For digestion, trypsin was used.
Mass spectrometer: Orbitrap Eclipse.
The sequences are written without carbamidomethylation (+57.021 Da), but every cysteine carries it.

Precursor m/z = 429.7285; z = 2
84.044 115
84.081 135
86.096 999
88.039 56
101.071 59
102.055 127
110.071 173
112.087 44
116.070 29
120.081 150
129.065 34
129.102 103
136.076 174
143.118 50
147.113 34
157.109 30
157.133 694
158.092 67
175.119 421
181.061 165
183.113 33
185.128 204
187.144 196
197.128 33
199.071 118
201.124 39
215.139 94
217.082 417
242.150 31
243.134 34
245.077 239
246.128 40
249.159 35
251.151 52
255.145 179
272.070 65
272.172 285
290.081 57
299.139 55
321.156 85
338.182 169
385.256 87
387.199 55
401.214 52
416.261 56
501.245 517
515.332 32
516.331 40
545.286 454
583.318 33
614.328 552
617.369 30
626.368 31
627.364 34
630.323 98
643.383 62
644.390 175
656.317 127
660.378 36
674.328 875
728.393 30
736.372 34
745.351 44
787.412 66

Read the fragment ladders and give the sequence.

Taking the precursor at m/z 429.7285 with its charge of 2+, we get a neutral mass of 857.442 Da.

y ions read from the C-terminal end; the starting point is water plus a proton (19.018):
y1 175.119: +156.101 = R
y2 272.172: +97.053 = P
y3 385.256: +113.084 = L/I
y4 545.286: +160.030 = C(+57.02)
y5 674.328: +129.042 = E
y6 787.412: +113.084 = L/I
What is left from the last y ion to MH+: 71.04 = A

ALECIPR is the matched peptide, and its calculated mass is 857.443 Da. Telling L from I takes more than these masses.

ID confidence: firm, 99%
Assigned peaks: 175.119 y1, 272.172 y2, 385.256 y3, 545.286 y4, 674.328 y5, 787.412 y6, 185.128 b2, 157.109 y1-H2O, 158.092 y1-NH3, 255.145 y2-NH3, 656.317 y5-H2O, 157.133 a2, 215.139 int. LE-CO, 243.134 int. LE, 272.070 int. EC-H2O, 290.081 int. EC, 84.044 E-H2O immonium, 86.096 L/I immonium, 102.055 E immonium, 112.087 R-NH3 immonium